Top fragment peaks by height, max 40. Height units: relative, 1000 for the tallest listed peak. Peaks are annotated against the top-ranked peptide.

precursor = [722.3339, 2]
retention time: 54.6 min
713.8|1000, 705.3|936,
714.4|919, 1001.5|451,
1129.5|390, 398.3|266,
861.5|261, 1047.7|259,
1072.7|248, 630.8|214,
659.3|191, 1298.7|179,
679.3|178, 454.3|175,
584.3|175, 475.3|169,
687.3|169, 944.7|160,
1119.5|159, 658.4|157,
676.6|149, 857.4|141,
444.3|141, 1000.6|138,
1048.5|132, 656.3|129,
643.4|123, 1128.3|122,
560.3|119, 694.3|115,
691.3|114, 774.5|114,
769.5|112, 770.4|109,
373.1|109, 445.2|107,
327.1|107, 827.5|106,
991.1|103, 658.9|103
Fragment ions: 454.3 = y4, 769.5 = y6 +WE, 1000.6 = y9 +GSS, 444.3 = b5, 861.5 = b9
Rank 1: SPMGAGSSWEGLHK [99%]
Modified residues: none
Molecular formula: C62H94N18O20S
Precursor mass error: -5.5 ppm
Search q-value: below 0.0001
Order not fixed by the main ion series: S1-A5, G6-S8, G11-K14

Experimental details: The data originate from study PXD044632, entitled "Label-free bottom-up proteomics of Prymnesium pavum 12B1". organism=Prymnesium parvum. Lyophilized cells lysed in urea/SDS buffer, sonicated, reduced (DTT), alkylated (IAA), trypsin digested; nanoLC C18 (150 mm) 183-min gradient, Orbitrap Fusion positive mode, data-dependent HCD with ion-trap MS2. The peptides come from proteins digested with trypsin. The spectra come from Orbitrap Fusion, and fragmentation was by CID. Fragments were measured at unit resolution, so match them within 0.5 m/z.